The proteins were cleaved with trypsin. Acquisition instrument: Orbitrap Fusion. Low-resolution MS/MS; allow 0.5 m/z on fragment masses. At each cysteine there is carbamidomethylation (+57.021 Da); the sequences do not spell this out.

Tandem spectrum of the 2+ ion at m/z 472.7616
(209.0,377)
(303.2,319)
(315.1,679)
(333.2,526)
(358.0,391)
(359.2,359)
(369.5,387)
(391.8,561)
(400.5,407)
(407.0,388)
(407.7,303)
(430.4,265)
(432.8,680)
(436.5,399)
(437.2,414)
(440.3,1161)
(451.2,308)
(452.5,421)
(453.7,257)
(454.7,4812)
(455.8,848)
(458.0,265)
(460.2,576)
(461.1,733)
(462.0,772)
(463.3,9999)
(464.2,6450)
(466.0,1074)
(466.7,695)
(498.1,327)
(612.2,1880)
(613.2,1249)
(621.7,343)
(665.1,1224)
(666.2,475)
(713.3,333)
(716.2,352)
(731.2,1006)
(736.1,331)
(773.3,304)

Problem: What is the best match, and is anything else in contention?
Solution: {"SGSTPVIQR": 0.99}

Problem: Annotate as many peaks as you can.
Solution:
y_2: 303.2
b_4-H2O: 315.1
b_4: 333.2
b_5: 430.4
p-H2O^2+: 463.3
y_5: 612.2

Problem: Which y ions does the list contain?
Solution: y2 and y5.

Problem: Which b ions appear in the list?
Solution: b4 and b5.

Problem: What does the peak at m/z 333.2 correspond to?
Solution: At m/z 333.2: b_4, corresponding to the first 4 residues (SGST), charge 1+.

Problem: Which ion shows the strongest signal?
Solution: m/z 463.3 is due to p-H2O^2+, that is, the whole peptide after loss of water.